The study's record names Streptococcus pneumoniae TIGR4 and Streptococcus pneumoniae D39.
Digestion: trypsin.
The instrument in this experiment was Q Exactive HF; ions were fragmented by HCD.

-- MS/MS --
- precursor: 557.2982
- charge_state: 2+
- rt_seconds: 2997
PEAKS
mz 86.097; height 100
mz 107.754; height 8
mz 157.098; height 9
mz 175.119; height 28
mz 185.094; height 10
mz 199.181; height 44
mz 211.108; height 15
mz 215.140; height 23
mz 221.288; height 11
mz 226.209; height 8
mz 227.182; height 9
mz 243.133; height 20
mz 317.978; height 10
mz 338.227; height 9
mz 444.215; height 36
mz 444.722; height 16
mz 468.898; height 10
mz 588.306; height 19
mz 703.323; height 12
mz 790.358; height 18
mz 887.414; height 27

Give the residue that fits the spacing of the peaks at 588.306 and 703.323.
Subtraction gives 115.017, which matches the residue mass of aspartate (D) (115.027).

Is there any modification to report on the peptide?
None.

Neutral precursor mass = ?
Multiplying (m/z − 1.00728) by 2 gives a neutral mass of 1112.582 Da.

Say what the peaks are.
| m/z | ion |
|---|---|
| 175.119 | y1+ |
| 588.306 | y5+ |
| 703.323 | y6+ |
| 790.358 | y7+ |
| 887.414 | y8+ |
| 444.215 | y8++ |
| 199.181 | a2+ |
| 86.097 | L/I immonium |

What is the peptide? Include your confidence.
{"ILPSDNIADR": "99%"}

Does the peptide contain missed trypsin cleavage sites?
Count: 0.

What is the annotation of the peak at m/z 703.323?
What appears at m/z 703.323 is y6+, namely the last 6 residues (DNIADR), charge 1+.